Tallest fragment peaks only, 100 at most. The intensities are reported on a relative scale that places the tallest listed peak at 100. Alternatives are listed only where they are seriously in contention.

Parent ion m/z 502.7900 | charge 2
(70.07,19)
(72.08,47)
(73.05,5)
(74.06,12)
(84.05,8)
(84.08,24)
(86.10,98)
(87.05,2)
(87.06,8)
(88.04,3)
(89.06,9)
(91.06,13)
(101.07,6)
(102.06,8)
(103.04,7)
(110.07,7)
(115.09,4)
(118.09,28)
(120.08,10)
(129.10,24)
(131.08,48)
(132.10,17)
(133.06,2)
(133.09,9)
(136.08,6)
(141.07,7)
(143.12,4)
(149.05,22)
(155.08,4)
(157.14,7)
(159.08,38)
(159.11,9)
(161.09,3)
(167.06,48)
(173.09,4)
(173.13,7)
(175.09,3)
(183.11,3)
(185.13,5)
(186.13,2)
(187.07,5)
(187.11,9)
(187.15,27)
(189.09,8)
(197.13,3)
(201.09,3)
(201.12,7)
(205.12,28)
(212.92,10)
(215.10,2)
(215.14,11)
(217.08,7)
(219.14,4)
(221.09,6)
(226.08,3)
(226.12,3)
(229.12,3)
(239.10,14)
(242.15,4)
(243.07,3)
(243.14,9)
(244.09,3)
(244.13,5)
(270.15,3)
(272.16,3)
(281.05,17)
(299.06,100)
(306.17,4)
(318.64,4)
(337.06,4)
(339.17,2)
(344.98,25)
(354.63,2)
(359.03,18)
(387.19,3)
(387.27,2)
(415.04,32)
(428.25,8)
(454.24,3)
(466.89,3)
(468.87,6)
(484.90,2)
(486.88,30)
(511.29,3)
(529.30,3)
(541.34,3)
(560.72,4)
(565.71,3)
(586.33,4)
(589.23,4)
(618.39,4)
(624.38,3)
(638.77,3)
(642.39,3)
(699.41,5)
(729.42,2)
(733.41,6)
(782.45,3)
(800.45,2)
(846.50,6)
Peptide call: SALDKALTSV - 99%
PTMs: none
Monoisotopic mass: 1003.5550 Da
Precursor mass error: +10.4 ppm
Cleavages seen: 7 of 9
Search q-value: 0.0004
From protein: Cullin-2 (CUL2, Q13617)
Protein's organism: Homo sapiens
Precursor neutral mass: 1003.565 Da
Labelled peaks: 118.09: y1; 205.12: y2; 306.17: y3; 618.39: y6; 733.41: y7; 846.50: y8; 159.08: b2; 272.16: b3; 387.19: b4; 586.33: b6; 699.41: b7; 800.45: b8; 187.11: y2-H2O; 141.07: b2-H2O; 782.45: b8-H2O; 131.08: a2; 428.25: ALDK internal; 72.08: imm. V; 74.06: imm. T; 84.08: imm. K-NH3; 86.10: imm. L/I; 88.04: imm. D

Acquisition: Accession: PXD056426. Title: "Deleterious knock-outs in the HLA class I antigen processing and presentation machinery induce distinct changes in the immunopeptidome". Species sampled: Homo sapiens. Sample conditions: strain: HAP1; material: cultured cells; extract: HLA class I immunopeptides (W6/32 immunoprecipitation). No protease was used to prepare these peptides. These are HCD spectra acquired on Q Exactive HF.